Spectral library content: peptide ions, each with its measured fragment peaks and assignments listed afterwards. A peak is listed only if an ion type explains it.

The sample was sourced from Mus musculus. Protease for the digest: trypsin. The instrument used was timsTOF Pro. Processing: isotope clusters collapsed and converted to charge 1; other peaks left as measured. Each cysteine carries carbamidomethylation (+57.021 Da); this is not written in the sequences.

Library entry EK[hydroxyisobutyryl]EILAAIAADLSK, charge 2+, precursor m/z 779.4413
326.17	5	b2-H2O
344.18	6	b2
347.23	1	y3
455.22	8	b3-H2O
462.26	4	y4
473.23	7	b3
533.29	2	y5
540.30	3	b10-NH3++
568.30	16	b4-H2O
586.31	12	b4
604.33	17	y6
681.38	8	b5-H2O
699.40	5	b5
717.41	12	y7
752.41	4	b6-H2O
770.43	5	b6
788.45	25	y8
823.46	5	b7-H2O
824.43	1	b7-NH3
841.46	2	b7
859.49	34	y9
972.57	26	y10
1025.60	2	b9
1078.59	2	b10-H2O
1085.66	8	y11
1214.69	2	y12
1428.83	4	y13
1557.88	100	p
Posterior probability: 90%

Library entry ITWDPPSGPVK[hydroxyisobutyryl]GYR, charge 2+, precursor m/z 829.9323
302.11	2	int. WD
383.21	4	b3-H2O
395.20	3	y3
516.24	21	b4
609.34	2	y4
613.30	5	b5
805.46	2	y6
854.40	3	b8
862.48	1	y7
949.51	2	y8
1046.56	14	y9
1143.62	100	y10
1258.64	4	y11
1444.73	16	y12
1545.78	6	y13
1658.86	98	p
Posterior probability: 90%

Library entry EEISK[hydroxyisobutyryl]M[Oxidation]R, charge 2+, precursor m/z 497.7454
258.16	1	y2-CH4SO
259.09	4	b2
322.15	12	y2
354.17	6	b3-H2O
359.70	4	y5-H2O++
372.17	1	b3
433.22	2	y6++
536.28	17	y3
559.32	20	y4-CH4SO
605.30	6	y4-H2O
623.31	100	y4
655.33	5	b5-H2O
672.40	4	y5-CH4SO
736.40	44	y5
802.36	2	b6-H2O
847.43	1	y6-H2O
865.44	2	y6
994.49	48	p
Posterior probability: 90%

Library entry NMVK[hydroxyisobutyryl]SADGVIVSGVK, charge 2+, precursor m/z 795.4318
246.09	1	b2
345.16	3	b3
390.24	2	y4
489.30	2	y5
559.29	11	b4
602.39	3	y6
646.32	2	b5
758.48	3	y8
786.42	2	p-H2O++
873.51	3	y9
944.55	3	y10
1031.58	16	y11
1344.77	11	y13
1475.82	1	y14
1589.85	100	p
Posterior probability: 90%